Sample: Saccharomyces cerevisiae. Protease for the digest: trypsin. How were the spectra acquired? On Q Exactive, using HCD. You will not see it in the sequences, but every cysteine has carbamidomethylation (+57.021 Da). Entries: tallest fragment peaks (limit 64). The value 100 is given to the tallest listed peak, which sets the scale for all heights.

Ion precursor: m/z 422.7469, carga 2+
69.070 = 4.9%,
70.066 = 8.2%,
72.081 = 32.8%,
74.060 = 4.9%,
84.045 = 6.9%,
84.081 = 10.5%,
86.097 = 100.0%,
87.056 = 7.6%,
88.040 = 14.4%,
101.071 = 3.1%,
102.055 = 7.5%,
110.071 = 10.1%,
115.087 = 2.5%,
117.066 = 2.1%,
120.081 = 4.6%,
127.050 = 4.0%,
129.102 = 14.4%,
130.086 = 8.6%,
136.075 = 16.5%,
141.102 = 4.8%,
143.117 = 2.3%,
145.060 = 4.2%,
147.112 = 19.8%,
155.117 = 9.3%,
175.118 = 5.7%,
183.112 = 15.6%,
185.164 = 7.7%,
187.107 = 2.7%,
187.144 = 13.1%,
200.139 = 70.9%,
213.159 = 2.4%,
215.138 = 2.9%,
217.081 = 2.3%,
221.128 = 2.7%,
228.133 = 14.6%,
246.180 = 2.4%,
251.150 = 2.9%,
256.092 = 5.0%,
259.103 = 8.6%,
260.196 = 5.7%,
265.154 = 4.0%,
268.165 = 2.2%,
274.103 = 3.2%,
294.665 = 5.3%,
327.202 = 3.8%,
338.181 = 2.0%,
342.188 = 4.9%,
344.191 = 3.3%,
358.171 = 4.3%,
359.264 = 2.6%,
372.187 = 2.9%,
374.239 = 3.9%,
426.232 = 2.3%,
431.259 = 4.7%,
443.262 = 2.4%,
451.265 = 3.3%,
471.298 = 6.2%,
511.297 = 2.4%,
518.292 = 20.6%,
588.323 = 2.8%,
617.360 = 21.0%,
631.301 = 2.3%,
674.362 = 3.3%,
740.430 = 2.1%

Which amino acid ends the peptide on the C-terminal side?
Lysine (K)

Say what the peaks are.
* 86.097 = Imm-L/I
* 200.139 = a2
* 72.081 = Imm-V
* 617.360 = y6
* 518.292 = y5
* 147.112 = y1
* 228.133 = b2
* 129.102 = y1-H2O
* 84.081 = Imm-K-NH3
* 130.086 = y1-NH3
* 259.103 = internal SGN
* 185.164 = internal LV-CO
* 87.056 = a1
* 260.196 = y2
* 431.259 = y4
* 358.171 = internal VSGN
* 145.060 = internal SG
* 127.050 = internal SG-H2O
* 374.239 = y3
* 327.202 = b3
* 372.187 = internal SGNI
* 187.107 = internal VS
* 213.159 = internal LV
* 117.066 = internal SG-CO

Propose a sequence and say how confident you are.
NLVSGNIK
Match probability: 99%
Other contenders: none

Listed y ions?
y1, y2, y3, y4, y5 and y6.

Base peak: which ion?
The peak at m/z 86.097 comes from Imm-L/I, that is, the immonium ion of leucine or isoleucine.

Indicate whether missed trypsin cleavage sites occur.
There are none.